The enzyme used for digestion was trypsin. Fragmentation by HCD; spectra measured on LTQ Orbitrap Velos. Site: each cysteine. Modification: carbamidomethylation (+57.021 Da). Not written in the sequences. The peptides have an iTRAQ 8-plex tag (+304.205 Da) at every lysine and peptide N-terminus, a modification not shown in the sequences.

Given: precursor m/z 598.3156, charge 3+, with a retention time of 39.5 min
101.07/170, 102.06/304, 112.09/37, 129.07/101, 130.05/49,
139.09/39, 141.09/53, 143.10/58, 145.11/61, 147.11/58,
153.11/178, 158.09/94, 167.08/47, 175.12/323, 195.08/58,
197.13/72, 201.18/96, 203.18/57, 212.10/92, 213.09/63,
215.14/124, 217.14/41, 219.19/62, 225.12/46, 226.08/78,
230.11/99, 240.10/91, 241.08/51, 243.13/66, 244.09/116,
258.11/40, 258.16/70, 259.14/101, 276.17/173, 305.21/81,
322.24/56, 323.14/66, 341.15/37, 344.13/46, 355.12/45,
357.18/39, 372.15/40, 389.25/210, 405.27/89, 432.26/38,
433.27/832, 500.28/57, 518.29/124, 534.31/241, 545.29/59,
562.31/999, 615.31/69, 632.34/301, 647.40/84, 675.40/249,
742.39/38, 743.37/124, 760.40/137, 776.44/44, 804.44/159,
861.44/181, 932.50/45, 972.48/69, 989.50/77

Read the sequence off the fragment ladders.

Charge 3+ and m/z 598.3156 put the neutral mass of the precursor at 1791.925 Da.

y series, read from the C-terminus, starting from water plus a proton (19.018):
y1 175.12: +156.10 = R
y2 276.17: +101.05 = T
y3 389.25: +113.08 = L/I
y4 518.29: +129.04 = E
y5 632.34: +114.05 = N
y6 760.40: +128.06 = Q
y7 861.44: +101.04 = T
y8 989.50: +128.06 = Q
Remainder from the last y ion to MH+: 803.43 = an unassigned stretch

b fragments, read from the N-terminus, starting with one proton (1.007):
b1 433.27: +432.26 = Q with the terminal +304.21
b2 562.31: +129.04 = E
b3 675.40: +113.09 = L/I
b4 804.44: +129.04 = E
b5 932.50: +128.06 = Q

Result: QELEQTQNELTR, 1791.927 Da (calculated). Caveat: nothing in these steps tells L from I.

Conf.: 0.99
Annotation: 562.31 b2, 433.27 b1, 175.12 y1, 102.06 imm(E), 632.34 y5, 675.40 b3, 534.31 a2, 389.25 y3, 861.44 y7, 276.17 y2, 101.07 imm(Q), 804.44 b4, 760.40 y6, 743.37 y6-NH3, 518.29 y4, 215.14 internal LT, 244.09 internal NE, 259.14 y2-NH3, 230.11 internal QT, 158.09 y1-NH3, 212.10 internal QT-H2O, 240.10 internal EQ-H2O, 405.27 a1, 647.40 a3, 305.21 whole tag, 226.08 internal NE-H2O, 989.50 y8, 197.13 internal LT-H2O, 258.16 y2-H2O, 972.48 y8-NH3, 615.31 y5-NH3, 243.13 internal EL, 545.29 b2-NH3, 500.28 y4-H2O, 225.12 internal EL-H2O, 932.50 b5, 776.44 a4, 258.11 internal EQ, 372.15 internal QNE, 357.18 internal NEL, 742.39 y6-H2O, 112.09 imm(R-NH3)